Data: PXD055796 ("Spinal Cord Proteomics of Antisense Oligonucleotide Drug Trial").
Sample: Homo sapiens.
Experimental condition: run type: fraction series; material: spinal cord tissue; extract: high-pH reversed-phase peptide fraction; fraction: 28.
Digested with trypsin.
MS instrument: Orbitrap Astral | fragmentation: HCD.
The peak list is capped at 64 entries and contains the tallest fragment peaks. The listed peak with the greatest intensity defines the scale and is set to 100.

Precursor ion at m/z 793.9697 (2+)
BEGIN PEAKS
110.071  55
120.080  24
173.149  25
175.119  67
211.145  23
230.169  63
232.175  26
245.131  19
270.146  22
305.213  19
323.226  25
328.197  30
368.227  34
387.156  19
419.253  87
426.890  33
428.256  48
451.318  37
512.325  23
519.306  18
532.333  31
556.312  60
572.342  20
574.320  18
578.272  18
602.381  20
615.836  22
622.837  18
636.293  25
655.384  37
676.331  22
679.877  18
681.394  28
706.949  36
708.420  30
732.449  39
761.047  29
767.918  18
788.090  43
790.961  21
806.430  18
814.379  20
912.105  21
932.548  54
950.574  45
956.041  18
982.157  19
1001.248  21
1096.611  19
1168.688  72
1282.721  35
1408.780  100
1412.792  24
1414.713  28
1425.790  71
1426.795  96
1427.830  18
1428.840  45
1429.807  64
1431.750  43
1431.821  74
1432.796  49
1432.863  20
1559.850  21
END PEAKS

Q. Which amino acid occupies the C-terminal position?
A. Arginine (R).

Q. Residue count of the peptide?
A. Residues: 11.

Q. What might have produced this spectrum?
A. (+304.21)-NHVLSLSFPIR
Match confidence: 98%

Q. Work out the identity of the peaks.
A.
419.25	b1
1168.69	y10
175.12	y1
556.31	b2
110.07	H immonium
932.55	y8
428.26	b5²⁺
950.57	b6-H2O
732.45	y6
655.38	b3
1282.72	b9-NH3
368.23	y3-NH3
532.33	y4
120.08	F immonium
305.21	cleaved tag
519.31	b7-H2O²⁺